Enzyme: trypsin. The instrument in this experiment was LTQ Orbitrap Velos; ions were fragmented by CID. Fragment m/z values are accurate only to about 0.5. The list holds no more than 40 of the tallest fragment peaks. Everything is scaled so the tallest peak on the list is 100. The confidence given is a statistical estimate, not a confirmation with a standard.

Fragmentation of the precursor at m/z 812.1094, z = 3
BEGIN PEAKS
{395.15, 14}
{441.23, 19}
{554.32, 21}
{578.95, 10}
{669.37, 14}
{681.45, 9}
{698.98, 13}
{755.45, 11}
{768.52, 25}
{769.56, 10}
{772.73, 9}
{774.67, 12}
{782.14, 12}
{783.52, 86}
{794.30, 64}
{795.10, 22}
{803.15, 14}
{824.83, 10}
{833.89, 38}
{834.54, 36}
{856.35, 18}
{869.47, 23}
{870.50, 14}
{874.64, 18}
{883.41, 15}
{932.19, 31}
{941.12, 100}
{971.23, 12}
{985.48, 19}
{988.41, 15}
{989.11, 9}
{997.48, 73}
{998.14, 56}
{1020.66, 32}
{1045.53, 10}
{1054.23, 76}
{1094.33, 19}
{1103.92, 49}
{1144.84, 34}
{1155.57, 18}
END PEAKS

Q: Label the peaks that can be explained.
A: y3 395.15, b4 441.23, b5 554.32, b6 669.37, y7 755.45, b7 768.52, b7 iso1 769.56, y15++ 783.52, y16++ 833.89, y8 856.35, b8 869.47, b8 iso1 870.50, y17-H2O++ 874.64, y17++ 883.41, y18++ 941.12, b19++ 971.23, y9 985.48, y19++ 997.48, b20++ 1020.66, y20++ 1054.23, b21++ 1094.33, y21++ 1103.92, b22++ 1144.84, y11 1155.57

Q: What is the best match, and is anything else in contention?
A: DIVLLDVTPLSLGIETM[Oxidation]GGVFTK
Estimated confidence: almost certain, 99%

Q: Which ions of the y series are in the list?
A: y3, y7, y8, y9, y11, y15, y16, y17, y18, y19, y20 and y21.

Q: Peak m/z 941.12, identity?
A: Peak at m/z 941.12, assigned y18++: the last 18 residues (DVTPLSLGIETMGGVFTK), charge 2+.